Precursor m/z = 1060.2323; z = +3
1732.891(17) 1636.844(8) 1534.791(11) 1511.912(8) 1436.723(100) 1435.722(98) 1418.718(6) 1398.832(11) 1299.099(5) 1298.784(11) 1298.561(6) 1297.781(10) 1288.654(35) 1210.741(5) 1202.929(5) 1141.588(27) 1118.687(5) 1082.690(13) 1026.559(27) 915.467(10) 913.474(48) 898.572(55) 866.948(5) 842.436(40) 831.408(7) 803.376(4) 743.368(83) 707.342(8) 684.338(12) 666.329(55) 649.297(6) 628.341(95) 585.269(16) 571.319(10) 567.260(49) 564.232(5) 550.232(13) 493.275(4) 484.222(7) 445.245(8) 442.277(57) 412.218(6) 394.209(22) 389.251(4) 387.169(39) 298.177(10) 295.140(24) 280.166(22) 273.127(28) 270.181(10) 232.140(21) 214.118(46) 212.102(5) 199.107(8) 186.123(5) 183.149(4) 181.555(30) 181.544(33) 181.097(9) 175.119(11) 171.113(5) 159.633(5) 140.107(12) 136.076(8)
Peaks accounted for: y1 at 175.12 | y3 at 389.25 | y8 at 898.57 | y9 at 1082.69 | y10 at 1210.74 | y11 at 1297.78 | y12 at 1398.83 | y13 at 1511.91 | b5 at 564.23 | y3-H2O++ at 186.12 | Y immonium at 136.08 | y11 isotope at 1298.78
Candidate: YAVDDVQYVDEIASVLTSQK[Propionyl]PSVLLTLR
Probability: 40%
Alternatives: -
Precursor neutral mass: 3177.675 Da

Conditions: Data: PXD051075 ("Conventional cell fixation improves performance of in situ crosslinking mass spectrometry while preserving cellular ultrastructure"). Organisms in this study: Escherichia coli and Homo sapiens. Sample details: strain: A549; material: cells; treatment: no fixation; dose: 1 mM labeling reagent; time: 30 min labeling; medium: Ham's F-12K with 10% FBS. The proteins underwent trypsin digestion. MS/MS on Orbitrap Eclipse, fragmentation by HCD.